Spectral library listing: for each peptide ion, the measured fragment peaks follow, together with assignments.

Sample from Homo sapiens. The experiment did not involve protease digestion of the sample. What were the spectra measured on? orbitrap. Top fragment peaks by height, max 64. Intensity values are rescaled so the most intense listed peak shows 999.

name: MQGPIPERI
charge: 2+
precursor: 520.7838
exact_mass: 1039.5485
mz_values: [72.08, 74.06, 82.05, 84.04, 84.08, 86.10, 88.02, 101.07, 104.05, 110.07, 115.09, 118.09, 120.08, 127.09, 129.10, 132.10, 134.03, 136.08, 149.07, 155.08, 157.13, 165.05, 173.13, 182.08, 183.15, 186.09, 187.11, 193.10, 195.11, 200.18, 201.12, 211.14, 226.06, 227.10, 240.17, 241.12, 243.08, 260.11, 266.12, 288.20, 299.06, 300.10, 301.06, 316.61, 317.13, 333.16, 340.13, 351.20, 389.71, 397.35, 401.22, 446.25, 464.24, 497.27, 503.26, 514.30, 611.35, 627.38, 650.37, 668.37, 724.44, 781.46, 892.48, 909.51]
intensity_values: [92, 30, 23, 28, 63, 305, 21, 25, 601, 134, 27, 27, 55, 22, 157, 21, 33, 174, 273, 52, 20, 30, 22, 52, 86, 25, 47, 17, 31, 18, 20, 31, 19, 30, 36, 29, 152, 204, 32, 55, 38, 22, 25, 31, 65, 19, 24, 70, 25, 30, 46, 90, 49, 75, 46, 567, 41, 46, 40, 160, 250, 999, 64, 27]
ion: [null, null, null, "immonium E-H2O", null, "immonium L/I", null, "immonium Q", "immonium M", null, null, null, null, "int GP-CO", null, "y1", null, null, null, "int GP", null, null, null, null, "int PI-CO", "int QG", null, null, null, null, null, "int PI", null, "int PE", null, null, "b2-NH3", "b2", null, "y2", null, "b3-NH3", null, null, "b3", null, null, null, null, null, null, "y8-H2O++", null, "y4-NH3", null, "y4", null, "y5", null, null, "y6", "y7", "y8-NH3", "y8"]
Reliability: firm, 99%

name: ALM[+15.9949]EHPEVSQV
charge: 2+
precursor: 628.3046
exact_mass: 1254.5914
mz_values: [101.07, 105.07, 110.07, 118.09, 120.08, 129.10, 136.08, 183.11, 185.13, 216.10, 227.10, 228.14, 229.12, 246.15, 269.11, 297.16, 316.15, 412.69, 414.14, 436.23, 443.24, 448.22, 453.26, 454.26, 461.21, 462.22, 494.25, 496.73, 511.28, 512.27, 528.29, 529.29, 534.27, 568.33, 570.27, 572.85, 583.34, 593.32, 594.30, 598.27, 610.35, 611.34, 665.36, 739.30, 760.36, 808.33, 823.46, 824.36, 826.34, 831.44, 859.43, 873.46, 895.44, 919.54, 923.43, 928.46, 931.54, 946.47, 992.45, 1010.46, 1107.67, 1120.51, 1138.52, 1237.71]
intensity_values: [203, 97, 194, 208, 98, 342, 78, 133, 236, 384, 71, 311, 391, 89, 117, 166, 272, 169, 72, 89, 114, 192, 202, 572, 75, 124, 85, 90, 110, 84, 205, 675, 144, 74, 241, 70, 73, 91, 134, 438, 320, 999, 137, 149, 115, 94, 178, 442, 74, 113, 140, 238, 248, 84, 535, 119, 193, 109, 438, 260, 432, 90, 71, 298]
ion: [null, null, "immonium H", "y1", null, null, null, null, "b2", null, null, "y2-H2O", "y2-NH3", "y2", null, null, "y3-NH3", "b7++", "int M[+15.9949]EH", null, null, null, null, null, "b4", "b8++", null, "b9-H2O++", null, null, null, null, "b5-CH4SO", null, "a5", null, null, null, null, "b5", null, null, null, null, "b7-CH4SO", null, null, "b7", null, null, "b8-CH4SO", null, "a8", null, "b8", null, null, "b9-CH4SO", "b9-H2O", "b9", null, "b10-H2O", "b10", null]
Reliability: firm, 99%

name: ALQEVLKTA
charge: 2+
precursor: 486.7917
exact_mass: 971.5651
mz_values: [72.08, 74.06, 84.05, 84.08, 86.10, 90.06, 101.07, 129.10, 131.12, 157.13, 173.09, 173.13, 185.13, 191.10, 195.08, 202.16, 213.09, 213.37, 213.39, 229.12, 230.11, 230.15, 240.10, 241.08, 242.15, 242.19, 258.11, 266.18, 301.19, 310.18, 312.16, 313.19, 319.20, 327.20, 339.17, 340.15, 341.20, 341.25, 350.20, 357.18, 376.72, 385.72, 414.27, 425.24, 432.28, 442.23, 442.30, 452.25, 453.24, 470.30, 513.31, 531.35, 541.30, 553.34, 571.35, 580.35, 642.38, 660.39, 682.38, 699.40, 752.44, 770.44, 771.42, 788.45]
intensity_values: [112, 83, 172, 76, 684, 34, 399, 712, 37, 999, 80, 37, 299, 205, 30, 30, 36, 40, 26, 86, 31, 29, 70, 63, 60, 349, 186, 27, 59, 27, 38, 80, 366, 26, 51, 97, 56, 34, 27, 150, 71, 350, 41, 40, 181, 70, 39, 69, 56, 27, 30, 113, 42, 40, 65, 76, 60, 129, 67, 33, 25, 42, 57, 32]
ion: ["immonium V", "immonium T", "immonium E-H2O", "immonium K-NH3", "immonium L/I", "y1", "immonium Q", null, null, "a2", "y2-H2O", null, "b2", "y2", null, "int KT-CO", null, null, null, "int EV", "int QE-CO", "int KT", "int QE-H2O", null, "int LQ", "int LK", "int QE", "y5++", "y3-H2O", null, null, "b3", "y3", null, "int QEV-H2O", null, null, "int VLK", null, "int QEV", null, "y7-H2O++", "y4-H2O", null, "y4", "b4", "int VLKT", null, null, "int EVLK", "a5", "y5", "b5", null, null, null, "y6-H2O", "y6", null, null, null, "y7-H2O", "y7-NH3", "y7"]
Reliability: firm, 99%

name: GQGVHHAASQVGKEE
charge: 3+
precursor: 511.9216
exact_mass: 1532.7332
mz_values: [110.07, 129.07, 129.10, 130.05, 141.07, 141.10, 148.06, 152.03, 169.06, 169.10, 186.09, 186.12, 195.11, 200.14, 209.10, 216.10, 226.16, 240.13, 241.08, 243.11, 259.09, 275.12, 285.19, 294.16, 297.15, 315.17, 321.66, 330.17, 335.66, 344.17, 357.18, 365.69, 371.18, 379.69, 411.15, 414.24, 444.21, 462.22, 478.23, 485.70, 487.24, 496.32, 502.25, 514.25, 528.26, 561.29, 588.29, 592.30, 596.79, 601.31, 665.83, 672.32, 674.84, 758.37, 770.37, 776.37, 788.39, 809.39, 861.43, 887.45, 918.45, 944.46, 1055.51, 1301.79]
intensity_values: [168, 106, 999, 51, 54, 55, 49, 63, 143, 47, 138, 191, 39, 49, 36, 45, 195, 34, 49, 66, 151, 65, 40, 69, 44, 58, 55, 43, 51, 46, 41, 48, 40, 55, 48, 91, 37, 255, 35, 42, 46, 42, 42, 35, 71, 108, 36, 36, 49, 67, 35, 75, 113, 43, 41, 45, 44, 121, 84, 48, 46, 50, 49, 34]
ion: ["immonium H", null, null, "y1-H2O", null, null, "y1", null, "b2-NH3", null, "b2", null, null, null, null, null, null, null, null, "b3", "y2-H2O", null, "int VGK", "int GVH", "int SQV-H2O", "int SQV", null, null, "b7-NH3++", "b7++", null, null, "b8-NH3++", "b8++", null, null, "y4-H2O", "y4", "b10-H2O++", null, "b10++", null, null, null, "y10++", "y5", null, null, "y11++", null, "y13-H2O++", "y6-NH3", "y13++", "b8", null, "y7", null, null, null, null, "y9", null, "y10", null]
Reliability: firm, 99%